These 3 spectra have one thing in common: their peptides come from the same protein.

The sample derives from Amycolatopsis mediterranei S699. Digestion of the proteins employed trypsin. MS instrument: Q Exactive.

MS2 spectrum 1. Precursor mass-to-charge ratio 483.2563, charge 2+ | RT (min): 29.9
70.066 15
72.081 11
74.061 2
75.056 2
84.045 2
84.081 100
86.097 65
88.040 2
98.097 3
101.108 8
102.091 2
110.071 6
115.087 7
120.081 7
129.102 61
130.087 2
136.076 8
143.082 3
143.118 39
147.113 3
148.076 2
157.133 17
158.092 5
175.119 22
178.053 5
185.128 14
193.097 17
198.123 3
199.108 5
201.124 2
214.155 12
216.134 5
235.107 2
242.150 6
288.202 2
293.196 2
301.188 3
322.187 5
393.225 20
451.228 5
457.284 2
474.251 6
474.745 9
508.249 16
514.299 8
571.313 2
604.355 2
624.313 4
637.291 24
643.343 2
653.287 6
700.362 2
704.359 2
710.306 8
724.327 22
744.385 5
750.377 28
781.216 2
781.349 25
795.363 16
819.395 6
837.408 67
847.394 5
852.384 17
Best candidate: KSIEDFAR (98%)
Fragment ions:
84.081	imm(K-NH3)
837.408	y7
86.097	imm(L/I)
750.377	y6
637.291	y5
175.119	y1
393.225	y3
508.249	y4
474.745	prec-NH3²⁺
101.108	a1
120.081	imm(F)
474.251	prec-H2O²⁺
819.395	y7-H2O
158.092	y1-NH3
216.134	b2
199.108	b2-NH3
198.123	b2-H2O
84.045	imm(E-H2O)
88.040	imm(D)

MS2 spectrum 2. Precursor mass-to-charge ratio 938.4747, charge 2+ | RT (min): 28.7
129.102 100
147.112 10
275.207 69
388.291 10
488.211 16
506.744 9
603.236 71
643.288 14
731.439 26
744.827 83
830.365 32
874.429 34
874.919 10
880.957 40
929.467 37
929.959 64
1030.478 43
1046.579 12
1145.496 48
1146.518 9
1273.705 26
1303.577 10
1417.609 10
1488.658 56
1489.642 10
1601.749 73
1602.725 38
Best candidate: DRTDDQVTVDSANAIKK (99%)
Fragment ions:
129.102	y1-H2O
744.827	b14²⁺
1601.749	b15
603.236	b5
275.207	y2
929.959	prec-NH3²⁺
1488.658	b14
1145.496	b10
1030.478	b9
880.957	y16²⁺
929.467	prec-H2O²⁺
830.365	b7
1273.705	y12
731.439	y7
488.211	b4
643.288	b12-H2O²⁺
1046.579	y10
1303.577	b12
388.291	y3
147.112	y1
1417.609	b13
506.744	b9-H2O²⁺

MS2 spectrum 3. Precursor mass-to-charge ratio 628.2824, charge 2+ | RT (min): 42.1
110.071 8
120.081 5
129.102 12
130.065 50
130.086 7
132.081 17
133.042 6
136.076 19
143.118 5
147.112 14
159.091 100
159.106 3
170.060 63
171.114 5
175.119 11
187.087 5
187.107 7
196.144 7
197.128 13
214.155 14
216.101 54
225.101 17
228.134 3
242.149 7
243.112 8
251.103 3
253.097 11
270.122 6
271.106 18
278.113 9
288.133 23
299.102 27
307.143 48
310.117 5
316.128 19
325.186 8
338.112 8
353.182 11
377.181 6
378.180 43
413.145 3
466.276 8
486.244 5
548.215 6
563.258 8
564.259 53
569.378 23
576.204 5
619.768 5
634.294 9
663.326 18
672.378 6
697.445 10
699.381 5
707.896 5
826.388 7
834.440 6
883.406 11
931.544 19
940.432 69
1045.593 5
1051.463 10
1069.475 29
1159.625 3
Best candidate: WEGGYVWAC[+57.0215]K (99%)
Fragment ions:
159.091	imm(W)
940.432	y8
564.259	y4
307.143	y2
378.180	y3
1069.475	y9
288.133	a2
316.128	b2
136.076	imm(Y)
663.326	y5
147.112	y1
129.102	y1-H2O
883.406	y7
1051.463	y9-H2O
278.113	int(GGY)
130.086	y1-NH3
826.388	y6
133.042	imm(C(cam))
377.181	int(GGYV)
619.768	prec-NH3²⁺
Another precursor seems to contribute: QLGAVAALNNPHQPALLR/3 at m/z 628.36, with y1 175.119, b2 242.149, y5 569.378, y8 931.544, y9 1045.593, y10 1159.625

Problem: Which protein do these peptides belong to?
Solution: Isocitrate dehydrogenase [NADP] (RAM_04255, A0A9R0U699).

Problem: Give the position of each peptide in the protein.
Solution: DRTDDQVTVDSANAIKK (50-66), KSIEDFAR (187-194), WEGGYVWACK (261-270).

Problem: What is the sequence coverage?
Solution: 35 out of 407 residues (9%).